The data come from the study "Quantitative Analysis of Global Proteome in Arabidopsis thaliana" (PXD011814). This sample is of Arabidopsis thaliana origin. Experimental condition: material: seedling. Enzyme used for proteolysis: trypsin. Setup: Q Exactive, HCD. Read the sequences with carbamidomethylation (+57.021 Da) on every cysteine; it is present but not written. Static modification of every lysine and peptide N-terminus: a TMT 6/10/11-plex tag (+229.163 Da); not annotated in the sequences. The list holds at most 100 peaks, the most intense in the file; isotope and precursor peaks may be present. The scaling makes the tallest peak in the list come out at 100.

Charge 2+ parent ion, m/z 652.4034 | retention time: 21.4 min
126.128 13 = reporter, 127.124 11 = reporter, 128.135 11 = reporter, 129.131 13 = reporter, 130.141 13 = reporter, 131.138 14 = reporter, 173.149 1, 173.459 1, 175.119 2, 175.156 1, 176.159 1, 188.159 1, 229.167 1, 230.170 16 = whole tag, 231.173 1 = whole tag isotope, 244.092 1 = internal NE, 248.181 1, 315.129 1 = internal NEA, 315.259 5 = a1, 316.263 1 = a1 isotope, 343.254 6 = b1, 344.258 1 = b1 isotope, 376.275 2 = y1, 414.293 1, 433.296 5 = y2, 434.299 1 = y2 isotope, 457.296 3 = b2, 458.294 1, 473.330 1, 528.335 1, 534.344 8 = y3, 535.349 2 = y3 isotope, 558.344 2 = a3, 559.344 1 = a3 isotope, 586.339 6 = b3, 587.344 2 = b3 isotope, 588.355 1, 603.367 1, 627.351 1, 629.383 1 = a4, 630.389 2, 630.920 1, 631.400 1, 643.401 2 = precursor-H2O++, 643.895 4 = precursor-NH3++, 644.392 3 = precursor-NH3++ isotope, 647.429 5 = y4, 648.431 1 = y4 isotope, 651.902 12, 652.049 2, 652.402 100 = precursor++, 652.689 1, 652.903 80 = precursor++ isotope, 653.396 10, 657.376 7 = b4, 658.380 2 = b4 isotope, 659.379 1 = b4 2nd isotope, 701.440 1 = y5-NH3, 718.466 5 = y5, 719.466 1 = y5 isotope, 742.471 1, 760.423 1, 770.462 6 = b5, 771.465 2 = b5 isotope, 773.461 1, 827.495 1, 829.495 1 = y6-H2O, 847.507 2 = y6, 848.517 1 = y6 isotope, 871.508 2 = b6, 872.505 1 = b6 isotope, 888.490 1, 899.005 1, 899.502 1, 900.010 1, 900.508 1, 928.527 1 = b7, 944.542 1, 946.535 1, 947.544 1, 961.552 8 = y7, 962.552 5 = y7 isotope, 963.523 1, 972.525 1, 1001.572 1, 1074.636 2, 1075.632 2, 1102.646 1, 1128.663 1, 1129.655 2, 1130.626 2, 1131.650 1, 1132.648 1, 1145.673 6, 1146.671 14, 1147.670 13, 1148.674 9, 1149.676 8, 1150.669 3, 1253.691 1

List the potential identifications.
INEAITGK - 0.99

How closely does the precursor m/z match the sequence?
The expected m/z is 652.4029, making the error +0.7 ppm.

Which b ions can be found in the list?
b1, b2, b3, b4, b5, b6 and b7.